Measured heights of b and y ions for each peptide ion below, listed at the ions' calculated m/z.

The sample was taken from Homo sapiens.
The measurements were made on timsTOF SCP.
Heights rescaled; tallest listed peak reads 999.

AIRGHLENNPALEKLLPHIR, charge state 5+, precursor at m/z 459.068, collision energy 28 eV
1005.620=56 y8
891.480=174 b8
876.578=97 y7
777.437=277 b7
748.483=282 y6
648.394=343 b6
643.852=430 b12++
635.399=277 y5
535.310=476 b5
522.315=195 y4
503.265=179 b9++
446.243=333 b8++
425.262=256 y3
389.222=364 b7++
324.701=999 b6++
318.203=97 y5++
288.203=415 y2
268.159=333 b5++

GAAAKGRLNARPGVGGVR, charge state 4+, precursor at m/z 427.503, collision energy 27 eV
839.485=110 b9
754.450=536 y15++
725.442=999 b8
660.386=865 b14++
641.373=853 y7
582.341=597 b12++
548.323=682 y11++
544.320=341 y6
491.781=695 y10++
487.299=719 y5
388.230=853 y4
321.190=536 y7++

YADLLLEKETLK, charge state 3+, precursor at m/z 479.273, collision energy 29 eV
1086.677=282 y9
860.509=456 y7
747.425=586 y6
636.874=608 y11++
618.382=999 y5
601.356=420 y10++
543.842=326 y9++
538.287=586 b9++
490.287=319 y4
487.300=188 y8++
463.219=558 b4
430.758=405 y7++
361.245=709 y3
350.135=796 b3
260.197=355 y2

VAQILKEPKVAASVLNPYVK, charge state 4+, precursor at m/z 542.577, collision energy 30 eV
832.493=325 y7
782.477=241 b7
774.480=699 b15++
733.424=400 y6
717.938=524 b14++
693.411=350 y13++
668.403=666 b13++
653.434=291 b6
624.887=541 b12++
620.340=508 y5
589.369=524 b11++
553.850=716 b10++
525.340=208 b5
506.297=708 y4
504.316=391 b9++
460.266=375 y8++
412.255=541 b4
409.245=858 y3
367.216=308 y6++
299.171=999 b3
246.181=733 y2

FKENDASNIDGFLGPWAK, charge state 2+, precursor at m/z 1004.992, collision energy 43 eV
875.477=302 y8
818.456=697 y7
792.352=526 b7
671.388=276 y6
634.283=289 b5
558.303=381 y5
501.282=855 y4
405.213=999 b3
404.229=342 y3
276.171=592 b2

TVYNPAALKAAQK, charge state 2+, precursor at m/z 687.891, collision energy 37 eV
1011.595=274 y10
897.552=917 y9
800.499=534 y8
717.357=739 b7
658.425=917 y6
545.341=725 y5
478.230=999 b4
364.187=575 b3

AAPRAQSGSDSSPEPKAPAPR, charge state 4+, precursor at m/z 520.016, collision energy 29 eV
962.542=229 y9
865.489=211 y8
826.417=202 b9
739.385=194 b8
736.446=493 y7
698.347=194 y14++
669.836=189 y13++
639.394=273 y6
626.320=251 y12++
595.331=185 b6
568.807=352 y11++
525.291=365 y10++
511.299=220 y5
440.262=999 y4
368.727=502 y7++
343.209=242 y3
272.172=189 y2

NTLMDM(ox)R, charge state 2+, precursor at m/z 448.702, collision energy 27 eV
782.354=747 y6
681.306=999 y5
568.222=932 y4
437.181=781 y3
329.182=344 b3
322.154=856 y2

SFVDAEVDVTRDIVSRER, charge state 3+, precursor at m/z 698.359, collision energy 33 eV
1334.622=139 b12
1003.519=243 y17++
929.984=839 y16++
880.450=888 y15++
863.378=243 b8
822.937=361 y14++
787.418=187 y13++
759.447=62 y6
724.357=631 b13++
722.897=798 y12++
673.363=208 y11++
649.283=381 b6
646.363=347 y5
615.849=291 y10++
566.315=347 y9++
547.295=208 y4
520.240=69 b5
515.791=576 y8++
460.263=347 y3
449.203=513 b4
437.741=493 y7++
380.227=700 y6++
334.176=999 b3
304.162=736 y2
274.151=645 y4++
235.108=402 b2